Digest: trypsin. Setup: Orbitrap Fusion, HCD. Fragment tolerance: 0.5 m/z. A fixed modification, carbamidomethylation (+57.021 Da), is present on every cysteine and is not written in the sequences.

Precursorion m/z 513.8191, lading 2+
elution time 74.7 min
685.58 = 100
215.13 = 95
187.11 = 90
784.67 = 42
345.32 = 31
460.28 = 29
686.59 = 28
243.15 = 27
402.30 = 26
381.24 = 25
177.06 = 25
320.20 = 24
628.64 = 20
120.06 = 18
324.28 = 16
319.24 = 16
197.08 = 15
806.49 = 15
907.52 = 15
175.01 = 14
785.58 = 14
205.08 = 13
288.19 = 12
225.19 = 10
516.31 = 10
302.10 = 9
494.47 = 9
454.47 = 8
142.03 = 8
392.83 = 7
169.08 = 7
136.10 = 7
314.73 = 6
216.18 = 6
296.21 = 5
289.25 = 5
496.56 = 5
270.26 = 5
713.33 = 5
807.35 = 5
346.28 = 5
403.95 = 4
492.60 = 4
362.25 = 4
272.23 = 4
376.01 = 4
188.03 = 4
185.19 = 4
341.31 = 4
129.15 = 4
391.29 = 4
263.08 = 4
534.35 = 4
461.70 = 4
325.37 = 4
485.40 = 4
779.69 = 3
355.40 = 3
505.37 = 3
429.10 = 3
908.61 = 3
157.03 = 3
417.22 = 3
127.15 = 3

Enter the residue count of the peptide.
Its length is 9 residues.

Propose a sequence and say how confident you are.
EIVGLLNLR
Posterior probability: 0.99

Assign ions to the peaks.
685.58: y6+
215.13: a2+
784.67: y7+
686.59: y6+ M+1
243.15: b2+
402.30: y3+
381.24: b4-H2O+
628.64: y5+
324.28: b3-H2O+
175.01: y1+
785.58: y7+ M+1
288.19: y2+
225.19: b2-H2O+
494.47: b5-H2O+
392.83: y7++
314.73: y5++
270.26: y2-H2O+